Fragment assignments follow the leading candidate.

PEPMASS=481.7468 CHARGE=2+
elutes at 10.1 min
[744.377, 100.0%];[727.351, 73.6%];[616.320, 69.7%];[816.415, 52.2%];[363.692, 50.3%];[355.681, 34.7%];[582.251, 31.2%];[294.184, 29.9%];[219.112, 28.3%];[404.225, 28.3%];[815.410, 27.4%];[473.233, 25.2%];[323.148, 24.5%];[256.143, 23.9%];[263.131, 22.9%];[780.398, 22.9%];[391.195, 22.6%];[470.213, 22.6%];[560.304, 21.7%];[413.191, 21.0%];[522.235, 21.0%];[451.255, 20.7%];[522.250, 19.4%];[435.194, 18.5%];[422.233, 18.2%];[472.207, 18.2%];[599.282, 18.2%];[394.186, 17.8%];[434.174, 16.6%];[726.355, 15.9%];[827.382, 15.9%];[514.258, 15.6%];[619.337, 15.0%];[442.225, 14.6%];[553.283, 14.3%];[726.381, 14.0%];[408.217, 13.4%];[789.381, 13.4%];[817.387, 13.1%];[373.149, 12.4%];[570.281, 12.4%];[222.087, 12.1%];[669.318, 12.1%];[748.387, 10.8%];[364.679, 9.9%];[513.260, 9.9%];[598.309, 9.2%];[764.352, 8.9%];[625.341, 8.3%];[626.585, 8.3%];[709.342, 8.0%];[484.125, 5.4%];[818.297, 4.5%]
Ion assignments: 294.184 = y2 +FK; 422.233 = y3 +Q; 616.320 = y5 +GH; 744.377 = y6 +Q; 815.410 = y7 +A; 408.217 = y7^2; 219.112 = b2 +FA; 669.318 = b6; 404.225 = y3-H2O; 599.282 = y5-NH3; 727.351 = y6-NH3; 473.233 = prec-NH3^2; 323.148 = internal-QGH; 394.186 = internal-AQGH; 413.191 = internal-HQF; 470.213 = internal-GHQF
Sequences that fit: {"FAQGHQFK": "99%"}
PTMs: none; Formula: C45H63N13O11; Calculated monoisotopic mass: 961.4770 Da; Matched intensity: 45%; Measured neutral mass: 961.479 Da; Order not shown by the fragments: G4-H5, F7-K8

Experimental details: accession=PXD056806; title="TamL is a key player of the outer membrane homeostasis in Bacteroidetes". The sample material stems from Flavobacterium johnsoniae. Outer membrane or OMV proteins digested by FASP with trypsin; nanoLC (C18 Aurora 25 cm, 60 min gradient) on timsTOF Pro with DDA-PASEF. Sample conditions: medium: CYE medium. Cleavage enzyme: trypsin. Measurements were performed with timsTOF Pro as the instrument.